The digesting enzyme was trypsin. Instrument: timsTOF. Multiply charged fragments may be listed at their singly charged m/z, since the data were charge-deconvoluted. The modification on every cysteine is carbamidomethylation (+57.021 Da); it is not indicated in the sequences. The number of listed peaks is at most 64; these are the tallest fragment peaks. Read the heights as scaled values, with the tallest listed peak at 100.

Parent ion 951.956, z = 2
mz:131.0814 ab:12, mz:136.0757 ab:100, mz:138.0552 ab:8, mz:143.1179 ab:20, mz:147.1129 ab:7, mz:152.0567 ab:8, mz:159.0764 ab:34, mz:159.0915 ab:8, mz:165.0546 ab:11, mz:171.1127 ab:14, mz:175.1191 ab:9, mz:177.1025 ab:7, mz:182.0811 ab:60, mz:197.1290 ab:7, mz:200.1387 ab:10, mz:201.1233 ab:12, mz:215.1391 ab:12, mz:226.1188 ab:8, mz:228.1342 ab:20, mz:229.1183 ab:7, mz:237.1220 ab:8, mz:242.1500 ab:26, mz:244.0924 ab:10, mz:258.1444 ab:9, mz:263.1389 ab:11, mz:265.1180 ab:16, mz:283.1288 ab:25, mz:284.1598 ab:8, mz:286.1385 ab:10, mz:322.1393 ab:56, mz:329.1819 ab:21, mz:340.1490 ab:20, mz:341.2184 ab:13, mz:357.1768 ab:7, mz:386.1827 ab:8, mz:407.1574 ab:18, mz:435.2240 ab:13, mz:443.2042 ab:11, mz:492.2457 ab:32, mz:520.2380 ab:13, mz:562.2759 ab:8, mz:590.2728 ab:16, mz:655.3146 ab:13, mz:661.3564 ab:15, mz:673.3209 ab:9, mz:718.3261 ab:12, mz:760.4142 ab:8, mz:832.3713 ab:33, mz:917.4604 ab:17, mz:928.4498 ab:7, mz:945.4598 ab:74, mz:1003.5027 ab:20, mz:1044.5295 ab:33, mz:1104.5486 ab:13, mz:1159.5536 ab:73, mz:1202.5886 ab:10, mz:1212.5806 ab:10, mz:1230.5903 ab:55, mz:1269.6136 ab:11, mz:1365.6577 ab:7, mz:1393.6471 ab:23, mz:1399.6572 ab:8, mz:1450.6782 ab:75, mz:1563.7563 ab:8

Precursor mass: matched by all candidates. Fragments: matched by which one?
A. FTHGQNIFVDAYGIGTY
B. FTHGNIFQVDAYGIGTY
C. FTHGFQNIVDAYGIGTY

C fits best.

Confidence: 0.99
Annotation: int(GT-CO) = 131.0814; imm(Y) = 136.0757; int(GI-CO) = 143.1179; int(GT) = 159.0764; int(GI) = 171.1127; y1 = 182.0811; int(NI-CO) = 200.1387; int(NI) = 228.1342; y2-H2O = 265.1180; y2 = 283.1288; int(VDA) = 286.1385; y3-H2O = 322.1393; int(GIGT) = 329.1819; y3 = 340.1490; b3 = 386.1827; int(DAYG) = 407.1574; y4-H2O = 435.2240; b4 = 443.2042; y5-H2O = 492.2457; a5 = 562.2759; b5 = 590.2728; y6-H2O = 655.3146; y6 = 673.3209; b6 = 718.3261; b7 = 832.3713; a8 = 917.4604; b8 = 945.4598; b9 = 1044.5295; b10 = 1159.5536; a11 = 1202.5886; b11-H2O = 1212.5806; b11 = 1230.5903; a12 = 1365.6577; b12 = 1393.6471; b13 = 1450.6782; b14 = 1563.7563